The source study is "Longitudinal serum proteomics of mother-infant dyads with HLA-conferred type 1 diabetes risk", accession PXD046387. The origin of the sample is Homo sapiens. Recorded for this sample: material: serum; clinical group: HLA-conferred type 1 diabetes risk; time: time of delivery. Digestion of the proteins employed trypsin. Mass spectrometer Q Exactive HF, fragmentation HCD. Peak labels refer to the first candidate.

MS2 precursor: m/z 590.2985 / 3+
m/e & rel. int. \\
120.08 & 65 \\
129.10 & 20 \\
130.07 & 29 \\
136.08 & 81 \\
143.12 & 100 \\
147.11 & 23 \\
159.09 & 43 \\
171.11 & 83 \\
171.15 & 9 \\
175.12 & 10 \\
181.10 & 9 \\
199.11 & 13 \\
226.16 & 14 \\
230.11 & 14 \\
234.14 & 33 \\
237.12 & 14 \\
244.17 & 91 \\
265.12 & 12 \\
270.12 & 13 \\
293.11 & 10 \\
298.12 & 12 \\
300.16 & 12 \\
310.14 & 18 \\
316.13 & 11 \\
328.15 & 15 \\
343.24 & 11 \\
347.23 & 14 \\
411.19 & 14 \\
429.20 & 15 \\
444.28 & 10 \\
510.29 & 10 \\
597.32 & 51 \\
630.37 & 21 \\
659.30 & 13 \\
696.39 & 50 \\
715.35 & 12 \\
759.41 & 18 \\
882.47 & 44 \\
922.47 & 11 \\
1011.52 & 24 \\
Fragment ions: 147.11 y1, 244.17 y2, 343.24 y3, 444.28 y4, 630.37 y5, 759.41 y6, 922.47 y7, 171.11 b2, 129.10 y1-H2O, 226.16 y2-H2O, 143.12 a2, 181.10 PT-H2O internal, 199.11 PT internal, 237.12 TY-CO internal, 265.12 TY internal, 293.11 YE internal, 298.12 EW-H2O internal, 310.14 PTE-H2O internal, 316.13 EW internal, 328.15 PTE internal, 429.20 PTET internal, 120.08 Imm-F, 136.08 Imm-Y, 159.09 Imm-W
Plausible peptides:
1. VAPTETFTYEWTVPK (confidence 99%)
Mods: none
Calculated monoisotopic mass: 1767.8720 Da
Precursor error: +1.0 ppm
Share of listed intensity explained: 67%
Cleavages seen: 8 of 14
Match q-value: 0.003
Neutral mass: 1767.874 Da
Order not fixed by the main ion series: V1-A2, P3-T8